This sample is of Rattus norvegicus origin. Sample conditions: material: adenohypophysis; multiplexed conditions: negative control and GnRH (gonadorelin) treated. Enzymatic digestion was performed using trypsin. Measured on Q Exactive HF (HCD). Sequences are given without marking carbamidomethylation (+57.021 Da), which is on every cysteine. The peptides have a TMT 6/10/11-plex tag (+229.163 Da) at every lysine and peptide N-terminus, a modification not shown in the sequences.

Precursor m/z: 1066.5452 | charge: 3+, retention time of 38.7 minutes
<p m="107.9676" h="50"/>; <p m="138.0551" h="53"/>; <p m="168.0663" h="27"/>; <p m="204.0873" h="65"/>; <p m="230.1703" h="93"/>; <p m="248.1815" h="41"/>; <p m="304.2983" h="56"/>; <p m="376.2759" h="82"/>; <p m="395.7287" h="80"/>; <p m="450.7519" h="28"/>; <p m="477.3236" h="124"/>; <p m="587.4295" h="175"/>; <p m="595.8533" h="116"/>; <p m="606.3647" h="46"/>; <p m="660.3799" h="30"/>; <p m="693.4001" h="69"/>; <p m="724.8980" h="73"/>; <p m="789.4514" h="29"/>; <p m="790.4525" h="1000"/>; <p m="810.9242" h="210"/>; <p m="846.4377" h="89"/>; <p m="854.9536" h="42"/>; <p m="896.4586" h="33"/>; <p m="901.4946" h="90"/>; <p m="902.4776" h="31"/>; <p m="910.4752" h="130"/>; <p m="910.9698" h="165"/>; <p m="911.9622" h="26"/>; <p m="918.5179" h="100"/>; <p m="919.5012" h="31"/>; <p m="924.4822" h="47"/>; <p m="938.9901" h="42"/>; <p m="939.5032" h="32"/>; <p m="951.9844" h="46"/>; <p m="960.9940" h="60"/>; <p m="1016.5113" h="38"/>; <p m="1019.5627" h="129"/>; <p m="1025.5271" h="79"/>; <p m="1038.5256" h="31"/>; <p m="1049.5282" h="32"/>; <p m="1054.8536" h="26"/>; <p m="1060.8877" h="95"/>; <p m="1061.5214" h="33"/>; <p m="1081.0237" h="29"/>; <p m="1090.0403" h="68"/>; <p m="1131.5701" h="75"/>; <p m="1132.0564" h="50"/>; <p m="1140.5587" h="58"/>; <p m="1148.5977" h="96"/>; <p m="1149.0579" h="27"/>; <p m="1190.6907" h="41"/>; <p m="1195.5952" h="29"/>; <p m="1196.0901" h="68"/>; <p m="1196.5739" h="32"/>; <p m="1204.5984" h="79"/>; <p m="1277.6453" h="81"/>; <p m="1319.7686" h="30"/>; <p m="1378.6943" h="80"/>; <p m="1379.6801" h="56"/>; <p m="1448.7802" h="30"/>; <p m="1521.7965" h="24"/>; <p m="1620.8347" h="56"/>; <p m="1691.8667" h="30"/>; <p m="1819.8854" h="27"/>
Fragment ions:
cleaved tag	230.1703
y1+	376.2759
y5++	395.7287
y6-H2O++	450.7519
y2+	477.3236
b1+	587.4295
b6++	595.8533
y3+	606.3647
b7++	660.3799
y4+	693.4001
b8++	724.8980
y5+	790.4525
b10++	810.9242
b11++	846.4377
y6-NH3+	901.4946
b12++	910.4752
b12++ isotope	910.9698
y6+	918.5179
b13-H2O++	951.9844
b13++	960.9940
b14-H2O++	1016.5113
y7+	1019.5627
b14++	1025.5271
precursor-NH3+++	1060.8877
b15-H2O++	1081.0237
b15++	1090.0403
y8-NH3+	1131.5701
b16-NH3++	1132.0564
b16++	1140.5587
y8+	1148.5977
b6+	1190.6907
b17-H2O++	1195.5952
b17-NH3++	1196.0901
b17++	1204.5984
y9+	1277.6453
b7+	1319.7686
y10+	1378.6943
b8+	1448.7802
b10+	1620.8347
b11+	1691.8667
Matches:
1. KPFMLDEEGDAQTEETQPSETK (secure, 99%)
Modifications: only the fixed ones
Calculated monoisotopic mass: 3196.6054 Da
Error: +2.6 ppm
Cleavages seen: 16 of 21
Protein match: Eukaryotic translation initiation factor 2 subunit 2 (Eif2s2, A6KI11)
Protein positions: 21-42
Organism: Rattus norvegicus
Measured neutral mass: 3196.614 Da
Order not fixed by the main ion series: P2-D6, G9-D10